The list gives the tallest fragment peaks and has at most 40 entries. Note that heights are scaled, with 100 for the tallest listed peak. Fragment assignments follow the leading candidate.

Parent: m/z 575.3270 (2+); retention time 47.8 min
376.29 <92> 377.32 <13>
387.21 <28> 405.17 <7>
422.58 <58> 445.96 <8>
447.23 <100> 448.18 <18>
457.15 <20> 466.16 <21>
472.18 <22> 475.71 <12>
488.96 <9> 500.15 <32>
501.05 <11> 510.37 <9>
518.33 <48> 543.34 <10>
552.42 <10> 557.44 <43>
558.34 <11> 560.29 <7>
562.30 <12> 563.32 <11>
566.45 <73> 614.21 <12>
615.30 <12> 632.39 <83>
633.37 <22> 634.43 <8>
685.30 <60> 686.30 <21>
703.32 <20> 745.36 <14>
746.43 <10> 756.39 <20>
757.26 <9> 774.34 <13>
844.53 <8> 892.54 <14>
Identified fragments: y1 (376.29), y3 (632.39), y4 (745.36), y5 (892.54), y5(2+) (447.23), b3 (405.17), b4 (518.33), b6 (774.34), b3-H2O (387.21), b6-H2O (756.39), precursor-H2O(2+) (566.45), y1 M+1 (377.32), y3 M+1 (633.37), b6-H2O M+1 (757.26)
Call: EQFLQQK[TMT6plex] [near certain, 98%]
Modifications: a TMT 6/10/11-plex tag on K7; Elemental formula: C49[13C]4H85N12[15N]O15; Calculated mass: 1148.6393 Da; Matched intensity: 53%; Backbone bonds with an ion: 4 of 6

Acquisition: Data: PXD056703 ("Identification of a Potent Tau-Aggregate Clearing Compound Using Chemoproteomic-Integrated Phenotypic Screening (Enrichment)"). organism=Homo sapiens. The proteins were cleaved with trypsin. MS instrument: Orbitrap Fusion Lumos | fragmentation: CID. Fragments were measured at unit resolution, so match them within 0.5 m/z.